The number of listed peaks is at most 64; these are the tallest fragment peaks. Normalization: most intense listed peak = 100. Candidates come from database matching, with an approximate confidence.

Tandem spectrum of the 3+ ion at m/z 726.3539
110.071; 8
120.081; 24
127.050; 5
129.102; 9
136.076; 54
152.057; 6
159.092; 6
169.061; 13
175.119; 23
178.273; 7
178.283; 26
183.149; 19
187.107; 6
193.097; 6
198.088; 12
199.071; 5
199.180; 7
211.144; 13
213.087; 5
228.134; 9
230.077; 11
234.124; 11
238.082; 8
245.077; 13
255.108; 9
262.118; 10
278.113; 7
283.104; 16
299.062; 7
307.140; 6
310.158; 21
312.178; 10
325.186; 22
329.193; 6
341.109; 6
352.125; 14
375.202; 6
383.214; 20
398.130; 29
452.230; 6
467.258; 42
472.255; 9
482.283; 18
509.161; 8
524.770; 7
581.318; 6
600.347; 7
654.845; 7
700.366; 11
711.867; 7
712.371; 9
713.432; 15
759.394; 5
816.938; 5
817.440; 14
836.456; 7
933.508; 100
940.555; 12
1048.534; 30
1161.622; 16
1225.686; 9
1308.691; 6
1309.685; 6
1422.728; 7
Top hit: EGGGDEPLNFLDPK(bio)VAHR
Est. probability: 90%
Next best: none found
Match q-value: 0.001 | Protein match: RRP12-like protein (Rrp12, Q6P5B0) | Location: 1110-1127 | Precursor neutral mass: 2176.040 Da
Annotation: 110.071 (H immonium), 120.081 (F immonium), 169.061 (b2-H2O), 175.119 (y1), 183.149 (internal PL-CO), 211.144 (internal PL), 213.087 (internal DP), 228.134 (internal LN), 230.077 (internal GGD), 234.124 (internal NF-CO), 245.077 (internal DE), 262.118 (internal NF), 283.104 (b4-H2O), 312.178 (y2), 325.186 (internal PLN), 375.202 (internal LNF), 383.214 (y3), 398.130 (b5-H2O), 452.230 (internal PK(bio)), 467.258 (y6^2), 472.255 (internal PLNF), 482.283 (y4), 524.770 (y7^2), 581.318 (y8^2), 654.845 (y9^2), 700.366 (internal PLNFLD), 711.867 (y10^2), 712.371 (y10^2 13C), 759.394 (internal PK(bio)VAH), 816.938 (y12^2), 836.456 (y5), 933.508 (y6), 1048.534 (y7), 1161.622 (y8), 1308.691 (y9), 1309.685 (y9 13C), 1422.728 (y10)

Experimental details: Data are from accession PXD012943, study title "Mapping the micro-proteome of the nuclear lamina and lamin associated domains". The analysed material came from Mus musculus. Proteolysis was carried out with trypsin. Instrument: LTQ Orbitrap, HCD.